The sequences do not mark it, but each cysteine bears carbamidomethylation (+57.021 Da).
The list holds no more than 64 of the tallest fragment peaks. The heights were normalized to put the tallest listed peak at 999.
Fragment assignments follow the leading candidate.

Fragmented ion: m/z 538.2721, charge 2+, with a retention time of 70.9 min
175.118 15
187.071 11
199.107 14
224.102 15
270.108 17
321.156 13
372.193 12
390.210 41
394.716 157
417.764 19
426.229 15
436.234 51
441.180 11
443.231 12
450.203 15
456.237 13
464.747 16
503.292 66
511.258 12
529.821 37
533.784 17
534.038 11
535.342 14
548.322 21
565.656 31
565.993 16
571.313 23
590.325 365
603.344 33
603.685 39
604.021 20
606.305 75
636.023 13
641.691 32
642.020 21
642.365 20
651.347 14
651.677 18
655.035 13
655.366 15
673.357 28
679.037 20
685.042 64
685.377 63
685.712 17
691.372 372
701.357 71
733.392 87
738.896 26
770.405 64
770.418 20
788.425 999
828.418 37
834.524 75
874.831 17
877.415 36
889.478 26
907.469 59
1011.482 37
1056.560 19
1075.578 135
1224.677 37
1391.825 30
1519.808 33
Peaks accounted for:
  175.118 y1
  390.210 y3
  503.292 y4
  590.325 y5
  691.372 y6
  788.425 y7
  394.716 y7²⁺
  889.478 y8
  187.071 b2
  673.357 y6-H2O
  770.418 y7-H2O
  436.234 y8-H2O²⁺
  464.747 y9-H2O²⁺
  270.108 b3-H2O
  199.107 int TP
First choice: EGTPTSLNTR
Chance of being right: 0.99
Lower-ranked matches: n/a
Chemical formula: C43H74N14O18
Monoisotopic mass: 1074.5306 Da
Intensity explained: 59%
Source protein: SS18 N-terminal domain-containing protein (LOC112280091, A0A2K1KTE0)
Protein positions: 166-175
Protein's organism: Physcomitrium patens
Neutral mass: 1074.530 Da

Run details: The specimen is from Physcomitrium patens. The proteins were cleaved with trypsin. The instrument was LTQ Orbitrap Velos.